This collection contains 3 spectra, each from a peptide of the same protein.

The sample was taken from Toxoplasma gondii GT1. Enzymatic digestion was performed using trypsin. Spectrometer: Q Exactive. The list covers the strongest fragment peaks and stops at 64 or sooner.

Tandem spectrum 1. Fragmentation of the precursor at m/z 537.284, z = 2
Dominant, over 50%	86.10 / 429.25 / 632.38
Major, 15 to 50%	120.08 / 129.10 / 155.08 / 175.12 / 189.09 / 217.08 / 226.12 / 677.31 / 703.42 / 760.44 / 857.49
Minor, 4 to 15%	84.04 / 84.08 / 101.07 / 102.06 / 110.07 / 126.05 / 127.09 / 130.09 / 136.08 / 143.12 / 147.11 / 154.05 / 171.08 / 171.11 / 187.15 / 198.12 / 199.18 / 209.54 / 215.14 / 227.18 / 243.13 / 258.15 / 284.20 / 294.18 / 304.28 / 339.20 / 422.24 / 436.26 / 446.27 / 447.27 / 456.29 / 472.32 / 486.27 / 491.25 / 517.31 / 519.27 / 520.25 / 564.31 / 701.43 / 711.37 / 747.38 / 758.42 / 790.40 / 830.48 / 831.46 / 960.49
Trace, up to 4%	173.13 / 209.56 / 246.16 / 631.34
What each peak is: Imm-E-18 = 84.04, Imm-K-17 = 84.08, Imm-L/I = 86.10, Imm-Q = 101.07, Imm-E = 102.06, Imm-F = 120.08, internal PG-28 = 127.09, y1-18 = 129.10, y1-17 = 130.09, y1 = 147.11, internal PG = 155.08, a2 = 189.09, b2 = 217.08, internal PGA = 226.12, y2 = 294.18, internal PLQ = 339.20, y3 = 422.24, y8(2+) = 429.25, internal PGAPL = 436.26, internal PLQF = 486.27, y4-18 = 517.31, internal PGAPLQ = 564.31, y5 = 632.38, y6 = 703.42, y7 = 760.44, y8 = 857.49
Putative peptide: SEPGAPLQFK (confidence 99%)
Likely interfering peptide: LGLLGESEQK (2+), giving b2 = 171.11, b3 = 284.20, y4 = 491.25, y6 = 677.31, y7 = 790.40

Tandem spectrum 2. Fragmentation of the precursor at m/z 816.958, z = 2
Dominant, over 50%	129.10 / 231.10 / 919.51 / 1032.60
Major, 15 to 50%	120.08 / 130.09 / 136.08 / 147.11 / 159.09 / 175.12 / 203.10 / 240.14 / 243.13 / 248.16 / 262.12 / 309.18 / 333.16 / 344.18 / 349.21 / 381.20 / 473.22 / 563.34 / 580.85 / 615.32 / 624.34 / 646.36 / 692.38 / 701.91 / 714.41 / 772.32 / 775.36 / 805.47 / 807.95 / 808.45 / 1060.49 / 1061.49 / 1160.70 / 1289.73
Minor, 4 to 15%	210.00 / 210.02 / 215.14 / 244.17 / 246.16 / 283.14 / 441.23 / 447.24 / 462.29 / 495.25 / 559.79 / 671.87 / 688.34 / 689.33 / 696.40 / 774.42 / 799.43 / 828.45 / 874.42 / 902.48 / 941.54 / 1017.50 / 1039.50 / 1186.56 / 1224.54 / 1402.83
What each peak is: y1-18 = 129.10, y1-17 = 130.09, y1 = 147.11, a2 = 203.10, internal TL = 215.14, b2 = 231.10, internal EL = 243.13, y2 = 248.16, b3 = 344.18, y3 = 349.21, y4 = 462.29, b4 = 473.22, y5 = 563.34, y10(2+) = 580.85, y6 = 692.38, b6-18 = 696.40, y12(2+) = 701.91, b6 = 714.41, y7 = 805.47, parent-18(2+) = 807.95, parent-17(2+) = 808.45, b7 = 828.45, y8-17 = 902.48, y8 = 919.51, b8 = 941.54, y9 = 1032.60, y10 = 1160.70, y11 = 1289.73, y12 = 1402.83
Putative peptide: TELEKLNLETLTTK (confidence 99%)

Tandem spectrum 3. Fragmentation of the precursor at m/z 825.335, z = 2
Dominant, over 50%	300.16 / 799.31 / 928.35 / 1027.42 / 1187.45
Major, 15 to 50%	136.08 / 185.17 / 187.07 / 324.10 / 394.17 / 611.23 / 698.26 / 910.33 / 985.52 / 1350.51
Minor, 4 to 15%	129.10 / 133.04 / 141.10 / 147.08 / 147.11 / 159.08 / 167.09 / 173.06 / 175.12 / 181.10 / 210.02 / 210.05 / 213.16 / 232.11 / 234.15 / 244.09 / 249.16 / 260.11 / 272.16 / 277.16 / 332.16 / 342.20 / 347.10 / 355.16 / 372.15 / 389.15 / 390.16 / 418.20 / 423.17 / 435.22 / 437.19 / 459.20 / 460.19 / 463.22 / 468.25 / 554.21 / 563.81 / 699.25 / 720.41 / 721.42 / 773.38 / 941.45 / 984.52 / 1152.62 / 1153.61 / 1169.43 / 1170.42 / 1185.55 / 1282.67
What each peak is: y1-18 = 129.10, Imm-C(cam) = 133.04, Imm-Y = 136.08, y1 = 147.11, a2 = 159.08, b2 = 187.07, internal C(cam)V-28 = 232.11, y2 = 234.15, internal LY-28 = 249.16, internal C(cam)V = 260.11, a3 = 272.16, internal LY = 277.16, b3 = 300.16, internal YC(cam) = 324.10, internal C(cam)VE = 389.15, y3 = 394.17, internal YC(cam)V = 423.17, a4 = 435.22, internal LYC(cam) = 437.19, b4 = 463.22, y4 = 554.21, y5 = 611.23, y6 = 698.26, y7 = 799.31, y8-18 = 910.33, y8 = 928.35, y9 = 1027.42, y10-17 = 1170.42, y10 = 1187.45, y11 = 1350.51
Putative peptide: GELYC(cam)VETSGC(cam)C(cam)SK (confidence 99%)

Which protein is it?
Proteasome subunit alpha type (TGGT1_216450, S7VUL7).

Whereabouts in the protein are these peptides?
SEPGAPLQFK (146-155), GELYCVETSGCCSK (156-169), TELEKLNLETLTTK (184-197).

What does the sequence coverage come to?
Together they cover 38 out of 260 residues (15%).